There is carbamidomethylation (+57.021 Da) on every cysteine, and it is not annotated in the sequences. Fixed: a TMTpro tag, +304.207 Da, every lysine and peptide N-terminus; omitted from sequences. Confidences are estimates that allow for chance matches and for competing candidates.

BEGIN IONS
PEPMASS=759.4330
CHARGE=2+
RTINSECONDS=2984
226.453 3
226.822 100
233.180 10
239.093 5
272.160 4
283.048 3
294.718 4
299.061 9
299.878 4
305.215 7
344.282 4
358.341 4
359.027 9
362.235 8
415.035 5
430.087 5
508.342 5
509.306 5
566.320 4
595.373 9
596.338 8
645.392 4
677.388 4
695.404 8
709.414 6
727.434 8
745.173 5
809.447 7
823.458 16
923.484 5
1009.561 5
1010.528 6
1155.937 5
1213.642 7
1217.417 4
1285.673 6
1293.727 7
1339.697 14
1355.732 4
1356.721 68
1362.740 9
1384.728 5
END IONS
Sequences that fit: {"GFSVNNSGK": 0.99}
Modifications: only the fixed ones | Elemental formula: C54[13C]14H110N14[15N]4O20 | Intensity explained: 24%
Assignments:
305.22	whole tag
362.24	b1+
508.34	y2+
509.31	b2+
595.37	y3+
596.34	b3+
677.39	b4-H2O+
695.40	b4+
709.41	y4+
809.45	b5+
823.46	y5+
923.48	b6+
1009.56	y7+
1010.53	b7+

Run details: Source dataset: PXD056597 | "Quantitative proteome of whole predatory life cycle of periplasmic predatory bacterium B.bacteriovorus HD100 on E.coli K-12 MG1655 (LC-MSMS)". Sample origin: Bdellovibrio bacteriovorus HD100. Sample details: strain: HD100 and K-12 MG1655; material: cell pellet; genotype: wild type; medium: Ca/HEPES buffer. Proteins were digested with trypsin. Instrument = Orbitrap Fusion Lumos.